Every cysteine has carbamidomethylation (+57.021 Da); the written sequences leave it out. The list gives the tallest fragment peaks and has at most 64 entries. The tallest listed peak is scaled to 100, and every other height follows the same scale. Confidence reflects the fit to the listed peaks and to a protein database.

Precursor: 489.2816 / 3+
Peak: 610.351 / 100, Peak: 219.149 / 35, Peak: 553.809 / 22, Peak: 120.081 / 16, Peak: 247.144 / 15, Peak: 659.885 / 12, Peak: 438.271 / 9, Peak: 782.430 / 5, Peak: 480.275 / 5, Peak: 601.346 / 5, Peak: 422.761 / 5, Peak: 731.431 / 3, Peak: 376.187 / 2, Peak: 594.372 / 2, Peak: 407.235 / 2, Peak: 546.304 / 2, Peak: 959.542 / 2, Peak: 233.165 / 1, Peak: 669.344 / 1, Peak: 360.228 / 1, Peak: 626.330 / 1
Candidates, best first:
* FVIFDLHRPPPK	99%
Error: -0.8 ppm; Explained intensity: 96%; Cleavages seen: 8 of 11; Measured neutral mass: 1464.823 Da
Peak labels:
438.27	y4
594.37	y5
731.43	y6
422.76	y7++
959.54	y8
480.28	y8++
553.81	y9++
610.35	y10++
407.24	y10+++
659.89	y11++
247.14	b2
360.23	b3
601.35	y10-H2O++
219.15	a2
376.19	internal-IFD
120.08	imm F

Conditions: Sample conditions: run type: standard. The data were collected using HCD fragmentation. The sample consists of synthetic peptides.